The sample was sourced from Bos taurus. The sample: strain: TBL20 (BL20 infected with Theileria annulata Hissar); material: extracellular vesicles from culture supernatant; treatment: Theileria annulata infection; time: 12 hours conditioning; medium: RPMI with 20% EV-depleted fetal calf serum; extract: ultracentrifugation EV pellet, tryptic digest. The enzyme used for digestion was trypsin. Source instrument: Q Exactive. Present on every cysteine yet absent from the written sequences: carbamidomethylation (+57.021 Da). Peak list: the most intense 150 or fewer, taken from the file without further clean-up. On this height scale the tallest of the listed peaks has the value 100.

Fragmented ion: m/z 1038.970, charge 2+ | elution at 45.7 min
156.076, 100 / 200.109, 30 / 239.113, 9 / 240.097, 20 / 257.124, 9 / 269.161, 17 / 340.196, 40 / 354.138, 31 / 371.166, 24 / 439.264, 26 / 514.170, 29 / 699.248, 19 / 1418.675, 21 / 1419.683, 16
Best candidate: QQNCQGGFSSTQDTVVALH
Assignment confidence: fairly high
PTMs: only the fixed ones | Theoretical neutral mass: 2075.9331 Da | Bonds covered: 7 of 18 | Organism: Bos taurus | Neutral mass: 2075.925 Da | Peptide ends: one end was not made by the enzyme
Ion assignments: y1 = 156.076, y3 = 340.196, b3-NH3 = 354.138, b4-NH3 = 514.170, y4 = 439.264, b3 = 371.166, y14 = 1418.675, b2-NH3 = 240.097, b6-NH3 = 699.248, y2 = 269.161, y14 iso1 = 1419.683, b2 = 257.124, b2-H2O = 239.113